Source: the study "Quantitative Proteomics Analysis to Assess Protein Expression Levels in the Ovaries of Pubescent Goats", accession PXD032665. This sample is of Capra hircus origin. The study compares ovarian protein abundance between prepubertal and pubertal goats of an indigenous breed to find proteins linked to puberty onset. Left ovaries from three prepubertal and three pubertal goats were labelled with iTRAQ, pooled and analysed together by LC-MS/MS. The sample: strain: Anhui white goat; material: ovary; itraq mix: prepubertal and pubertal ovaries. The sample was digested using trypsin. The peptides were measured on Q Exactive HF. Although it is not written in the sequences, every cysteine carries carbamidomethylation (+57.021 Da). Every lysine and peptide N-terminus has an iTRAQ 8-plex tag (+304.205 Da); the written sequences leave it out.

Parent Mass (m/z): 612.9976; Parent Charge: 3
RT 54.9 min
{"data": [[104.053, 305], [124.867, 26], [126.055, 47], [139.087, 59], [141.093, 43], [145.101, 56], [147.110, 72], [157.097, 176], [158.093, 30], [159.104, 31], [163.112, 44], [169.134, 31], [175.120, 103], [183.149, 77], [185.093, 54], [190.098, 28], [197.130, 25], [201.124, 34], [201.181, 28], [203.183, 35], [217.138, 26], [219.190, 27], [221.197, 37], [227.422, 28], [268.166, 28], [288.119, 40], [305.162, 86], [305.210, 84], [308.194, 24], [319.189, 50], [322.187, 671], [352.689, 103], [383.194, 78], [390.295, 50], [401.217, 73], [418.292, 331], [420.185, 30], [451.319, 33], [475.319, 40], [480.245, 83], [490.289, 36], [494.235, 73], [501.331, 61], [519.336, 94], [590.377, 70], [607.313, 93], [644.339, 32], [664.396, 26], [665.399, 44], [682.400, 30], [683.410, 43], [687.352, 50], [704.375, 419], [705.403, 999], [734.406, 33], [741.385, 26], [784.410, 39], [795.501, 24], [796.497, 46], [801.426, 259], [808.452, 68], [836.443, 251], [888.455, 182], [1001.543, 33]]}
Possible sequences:
#1 LTADMISPPLGDFR, confident, 99%
Molecular formula: C75[13C]7H133N20[15N]O24S
Precursor mass error: -2.6 ppm
Cleavages seen: 12 of 13
Precursor neutral mass: 1835.971 Da
Stretches of unproven order: G11-D12
Peak annotations:
mz,ion
104.053,immonium M
157.097,int. SP-CO
158.093,y(1)-NH3+
175.120,y(1)+
185.093,int. SP
201.124,int. IS
268.166,int. PLG
288.119,int. TAD
305.162,y(2)-NH3+
305.210,whole tag
308.194,int. PPL
322.187,y(2)+
352.689,y(6)++
383.194,int. PLGD
390.295,a(1)+
401.217,y(7)++
418.292,b(1)+
420.185,y(3)-NH3+
480.245,int. PPLGD
494.235,y(4)+
501.331,b(2)-H2O+
519.336,b(2)+
590.377,b(3)+
607.313,y(5)+
687.352,y(6)-NH3+
704.375,y(6)+
705.403,b(4)+
784.410,y(7)-NH3+
801.426,y(7)+
808.452,a(5)+
836.443,b(5)+
888.455,y(8)+
1001.543,y(9)+